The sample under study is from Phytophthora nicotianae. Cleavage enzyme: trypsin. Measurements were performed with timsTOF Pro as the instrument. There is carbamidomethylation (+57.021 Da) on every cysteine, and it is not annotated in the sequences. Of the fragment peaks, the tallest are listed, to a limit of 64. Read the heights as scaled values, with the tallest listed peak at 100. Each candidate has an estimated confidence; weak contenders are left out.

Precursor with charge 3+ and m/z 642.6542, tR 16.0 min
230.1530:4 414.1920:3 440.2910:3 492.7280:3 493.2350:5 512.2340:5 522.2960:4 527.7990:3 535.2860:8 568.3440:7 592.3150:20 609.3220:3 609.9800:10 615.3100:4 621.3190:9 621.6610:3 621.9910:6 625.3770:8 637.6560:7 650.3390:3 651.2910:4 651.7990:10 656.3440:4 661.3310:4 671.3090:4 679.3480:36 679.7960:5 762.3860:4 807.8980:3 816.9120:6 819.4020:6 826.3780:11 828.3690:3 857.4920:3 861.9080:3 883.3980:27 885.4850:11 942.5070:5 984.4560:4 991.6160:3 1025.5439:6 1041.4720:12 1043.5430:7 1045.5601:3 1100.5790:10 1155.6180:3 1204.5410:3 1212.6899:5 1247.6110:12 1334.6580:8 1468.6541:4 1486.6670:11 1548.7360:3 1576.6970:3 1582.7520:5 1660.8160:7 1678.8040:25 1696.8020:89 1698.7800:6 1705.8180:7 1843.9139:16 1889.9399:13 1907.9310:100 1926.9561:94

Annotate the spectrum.
y5	535.2860
y6 +G	592.3150
y7 +S	679.3480
y8 +M[Oxidation]	826.3780
y9 +G	883.3980
y10 +T	984.4560
y10 2+	492.7280
y11 +G	1041.4720
y12 +Y	1204.5410
y13 2+ +P	651.2910
y14 2+ +G	679.7960
y15 +Q	1486.6670
y17 +PI	1696.8020
b2 +TK	230.1530
b4 +PI	440.2910
b5 +Q	568.3440
b6 +G	625.3770
b8 +PY	885.4850
b9 +G	942.5070
b10 +T	1043.5430
b11 +G	1100.5790
b12 +M[Oxidation]	1247.6110
b13 +S	1334.6580
b17 2+	861.9080
y7-H2O	661.3310
y9-CH4SO	819.4020
y11-H2O 2+	512.2340
y15-H2O	1468.6541
y16-NH3	1582.7520
y17-H2O	1678.8040
b10-H2O	1025.5439
b12-H2O 2+	615.3100
b17-NH3	1705.8180
a8	857.4920
precursor-CH4SO 3+	621.3190
internal PIQGPY	656.3440

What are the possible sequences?
TKPIQGPYGTGM[Oxidation]SGPSFGK (0.99)